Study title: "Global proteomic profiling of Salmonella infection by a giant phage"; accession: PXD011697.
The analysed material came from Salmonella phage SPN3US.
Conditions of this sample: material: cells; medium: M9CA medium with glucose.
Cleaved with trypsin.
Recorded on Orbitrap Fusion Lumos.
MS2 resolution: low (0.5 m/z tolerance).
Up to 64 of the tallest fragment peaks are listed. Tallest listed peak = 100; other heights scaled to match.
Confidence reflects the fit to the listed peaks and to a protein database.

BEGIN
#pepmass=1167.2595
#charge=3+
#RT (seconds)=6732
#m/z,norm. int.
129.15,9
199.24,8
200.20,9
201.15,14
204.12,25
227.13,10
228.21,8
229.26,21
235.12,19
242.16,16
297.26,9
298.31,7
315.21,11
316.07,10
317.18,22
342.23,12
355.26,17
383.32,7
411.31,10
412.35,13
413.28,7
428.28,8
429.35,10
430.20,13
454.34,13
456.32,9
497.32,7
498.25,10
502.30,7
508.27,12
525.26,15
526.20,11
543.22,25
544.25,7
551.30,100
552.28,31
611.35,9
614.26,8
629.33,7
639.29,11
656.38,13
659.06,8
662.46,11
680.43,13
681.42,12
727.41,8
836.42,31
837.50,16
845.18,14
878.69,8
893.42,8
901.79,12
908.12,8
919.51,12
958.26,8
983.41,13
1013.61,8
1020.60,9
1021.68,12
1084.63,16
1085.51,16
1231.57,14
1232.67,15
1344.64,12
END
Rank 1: LDLSNIADTEEDRDTLLQLLFTM[Oxidation]GVEPHIGK, 99%
Modifications: oxidation on M23
Calculated mass: 3498.7552 Da
Matched intensity: 53%
Bonds covered: 18 of 30
Precursor neutral mass: 3498.757 Da
Order taken from the database: L1-L3, D8-T15, Q18-L19, G24-V25, G30-K31
Annotated peaks: 129.15 -> y1-H2O+; 201.15 -> a2+; 204.12 -> y2+; 317.18 -> y3+; 342.23 -> b3+; 429.35 -> b4+; 454.34 -> y4+; 525.26 -> b5-H2O+; 543.22 -> b5+; 544.25 -> b5+ M+1; 551.30 -> y5+; 552.28 -> y5+ M+1; 639.29 -> b6-NH3+; 656.38 -> b6+; 680.43 -> y6+; 727.41 -> b7+; 836.42 -> y8+; 837.50 -> y8+ M+1; 845.18 -> b15++; 901.79 -> b16++; 958.26 -> b17++; 983.41 -> y9+; 1084.63 -> y10+; 1231.57 -> y11+; 1344.64 -> y12+